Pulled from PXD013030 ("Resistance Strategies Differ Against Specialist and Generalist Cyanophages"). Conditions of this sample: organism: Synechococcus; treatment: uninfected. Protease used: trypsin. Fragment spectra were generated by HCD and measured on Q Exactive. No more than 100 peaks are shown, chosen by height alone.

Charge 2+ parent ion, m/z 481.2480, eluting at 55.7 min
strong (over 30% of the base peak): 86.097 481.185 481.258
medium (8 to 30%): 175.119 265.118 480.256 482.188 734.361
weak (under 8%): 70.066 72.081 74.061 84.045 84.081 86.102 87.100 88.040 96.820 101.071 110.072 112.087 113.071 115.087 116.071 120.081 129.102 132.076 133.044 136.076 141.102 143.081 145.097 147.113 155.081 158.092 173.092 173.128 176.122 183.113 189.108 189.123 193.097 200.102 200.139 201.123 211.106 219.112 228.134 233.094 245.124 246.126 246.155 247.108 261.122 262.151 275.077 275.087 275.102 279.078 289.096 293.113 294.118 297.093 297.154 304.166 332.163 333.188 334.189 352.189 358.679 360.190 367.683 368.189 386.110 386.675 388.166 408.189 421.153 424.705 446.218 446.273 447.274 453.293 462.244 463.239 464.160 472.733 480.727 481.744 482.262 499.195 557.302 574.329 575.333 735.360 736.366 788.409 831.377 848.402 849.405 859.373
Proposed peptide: LNC(cam)QISAR - 99%
Calculated mass: 960.4811 Da; Share of listed intensity explained: 31%; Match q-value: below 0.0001; Residues the ladder does not order: none
Peak labels:
imm. Q-NH3: 84.045
imm. L/I: 86.097
imm. L/I isotope: 87.100
imm. Q: 101.071
imm. R-NH3: 112.087
imm. C(cam): 133.044
y1-NH3: 158.092
internal IS-CO: 173.128
y1: 175.119
y1 isotope: 176.122
internal IS-H2O: 183.113
a2: 200.139
internal IS: 201.123
b2-NH3: 211.106
b2: 228.134
y2: 246.155
internal C(cam)Q: 289.096
y3: 333.188
y3 isotope: 334.189
y6-H2O(2+): 358.679
y6(2+): 367.683
b3: 388.166
y7(2+): 424.705
y4: 446.273
y4 isotope: 447.274
precursor-NH3(2+): 472.733
b4-NH3: 499.195
y5-NH3: 557.302
y5: 574.329
y5 isotope: 575.333
y6: 734.361
y6 isotope: 735.360
y6 2nd isotope: 736.366
y7-NH3: 831.377
y7: 848.402
y7 isotope: 849.405